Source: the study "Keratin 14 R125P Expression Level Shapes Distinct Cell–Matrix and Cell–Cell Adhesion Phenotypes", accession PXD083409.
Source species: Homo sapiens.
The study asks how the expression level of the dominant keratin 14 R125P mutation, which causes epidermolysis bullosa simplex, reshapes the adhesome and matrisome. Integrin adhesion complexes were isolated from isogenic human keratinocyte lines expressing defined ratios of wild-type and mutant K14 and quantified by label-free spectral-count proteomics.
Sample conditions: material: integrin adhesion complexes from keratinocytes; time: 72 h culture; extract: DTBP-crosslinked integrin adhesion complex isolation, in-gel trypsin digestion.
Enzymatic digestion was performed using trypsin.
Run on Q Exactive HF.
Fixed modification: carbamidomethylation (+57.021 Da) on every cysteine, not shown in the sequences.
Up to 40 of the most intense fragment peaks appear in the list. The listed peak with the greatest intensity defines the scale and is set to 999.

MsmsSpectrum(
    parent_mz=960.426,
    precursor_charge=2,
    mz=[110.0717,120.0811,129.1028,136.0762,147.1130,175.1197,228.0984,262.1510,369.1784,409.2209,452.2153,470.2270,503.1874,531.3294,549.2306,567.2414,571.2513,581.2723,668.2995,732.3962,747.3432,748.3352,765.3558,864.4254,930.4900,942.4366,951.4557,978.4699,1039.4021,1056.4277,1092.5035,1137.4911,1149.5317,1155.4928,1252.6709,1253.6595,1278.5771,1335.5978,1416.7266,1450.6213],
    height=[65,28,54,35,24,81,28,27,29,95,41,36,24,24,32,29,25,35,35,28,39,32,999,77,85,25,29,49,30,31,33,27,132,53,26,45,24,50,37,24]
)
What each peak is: y1 +R = 175.1197 | y2 +S = 262.1510 | y3 +F = 409.2209 | y5 +GD = 581.2723 | y6 +S = 668.2995 | y7 +P = 765.3558 | y8 +V = 864.4254 | y9 +N = 978.4699 | y10 +N = 1092.5035 | y11 +G = 1149.5317 | y12 +E = 1278.5771 | y13 +G = 1335.5978 | y14 +D = 1450.6213 | b4 = 369.1784 | b5 +T = 470.2270 | b11 = 1056.4277 | b12 +V = 1155.4928 | y7-H2O = 747.3432 | y7-NH3 = 748.3352 | b5-H2O = 452.2153 | b6-H2O = 567.2414 | b11-NH3 = 1039.4021 | b12-H2O = 1137.4911 | Imm-F = 120.0811
Proposed peptide: [-17.0265]-QISGTDGEGNNVPSGDFSR
Estimated confidence: high
Not ruled out: none in contention
PTMs: cyclisation to pyroglutamate on the N-terminus
Elemental formula: C78H118N24O33
Monoisotopic mass: 1918.8293 Da
Bond coverage: 14 of 18
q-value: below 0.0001
Protein: Laminin subunit alpha-3 (LAMA3, Q16787)
Organism: Homo sapiens
Precursor neutral mass: 1918.837 Da
Residues the ladder does not order: Q1-G4, G15-D16